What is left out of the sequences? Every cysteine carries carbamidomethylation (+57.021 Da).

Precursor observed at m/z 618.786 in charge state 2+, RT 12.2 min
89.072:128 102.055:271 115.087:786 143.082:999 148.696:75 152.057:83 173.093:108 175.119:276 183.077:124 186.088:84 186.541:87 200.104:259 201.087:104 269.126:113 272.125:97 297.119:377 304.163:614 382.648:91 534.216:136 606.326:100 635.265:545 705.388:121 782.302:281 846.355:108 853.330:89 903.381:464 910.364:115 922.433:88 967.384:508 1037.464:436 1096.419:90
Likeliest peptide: AQDGCVTATASR (prob. 0.90)
Modified residues: only the fixed ones
Molecular formula: C47H81N17O20S
Cleavages seen: 5 of 11
Organism: Paracoccus denitrificans
Peak annotations:
175.119 y1
183.077 b2-NH3
200.104 b2
297.119 b3-H2O
606.326 y6
705.388 y7
922.433 y9
1037.464 y10
Another precursor seems to contribute: AAEGGAM(+15.99)TDDER [z=2] - b2 143.082, b3 272.125, y2 304.163, y4 534.216, y5 635.265, y6 782.302, y7 853.330, y8 910.364, y9 967.384, y10 1096.419

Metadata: The origin of the sample is Paracoccus denitrificans PD1222. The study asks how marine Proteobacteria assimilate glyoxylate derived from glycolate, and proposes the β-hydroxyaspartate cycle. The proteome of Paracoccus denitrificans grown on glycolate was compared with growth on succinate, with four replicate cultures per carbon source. Enzyme: trypsin. Run on Q Exactive.